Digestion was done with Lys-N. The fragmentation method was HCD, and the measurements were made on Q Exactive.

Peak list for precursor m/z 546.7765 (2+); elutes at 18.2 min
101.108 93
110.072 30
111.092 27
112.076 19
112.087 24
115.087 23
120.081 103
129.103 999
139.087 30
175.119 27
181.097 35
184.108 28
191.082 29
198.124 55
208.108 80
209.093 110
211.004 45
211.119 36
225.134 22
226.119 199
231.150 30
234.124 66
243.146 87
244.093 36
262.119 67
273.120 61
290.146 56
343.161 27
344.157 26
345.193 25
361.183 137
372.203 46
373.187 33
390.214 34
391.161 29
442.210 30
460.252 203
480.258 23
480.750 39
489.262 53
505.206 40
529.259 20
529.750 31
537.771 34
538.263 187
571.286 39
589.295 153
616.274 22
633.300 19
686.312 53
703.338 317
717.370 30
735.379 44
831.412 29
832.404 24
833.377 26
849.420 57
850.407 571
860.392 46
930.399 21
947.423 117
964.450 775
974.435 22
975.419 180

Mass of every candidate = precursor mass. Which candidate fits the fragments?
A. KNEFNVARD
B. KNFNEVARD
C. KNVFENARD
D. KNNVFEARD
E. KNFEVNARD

B
Matched ions (b and y): 8 for A, 11 for B, 6 for C, 6 for D and 8 for E.

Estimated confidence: confident
Assigned peaks:
  101.108 a1
  112.087 imm. R-NH3
  120.081 imm. F
  225.134 b2-H2O
  226.119 b2-NH3
  234.124 int. NF-CO
  243.146 b2
  244.093 int. NE
  262.119 int. NF
  273.120 y2-NH3
  290.146 y2
  343.161 int. NEV
  344.157 y3-NH3
  361.183 y3
  372.203 b3-H2O
  373.187 b3-NH3
  390.214 b3
  391.161 int. FNE
  460.252 y4
  480.258 b8^2+
  505.206 int. NFNE
  537.771 precursor-H2O^2+
  538.263 precursor-NH3^2+
  571.286 y5-H2O
  589.295 y5
  616.274 b5-NH3
  633.300 b5
  686.312 y6-NH3
  703.338 y6
  832.404 y7-H2O
  833.377 y7-NH3
  850.407 y7
  947.423 y8-NH3
  964.450 y8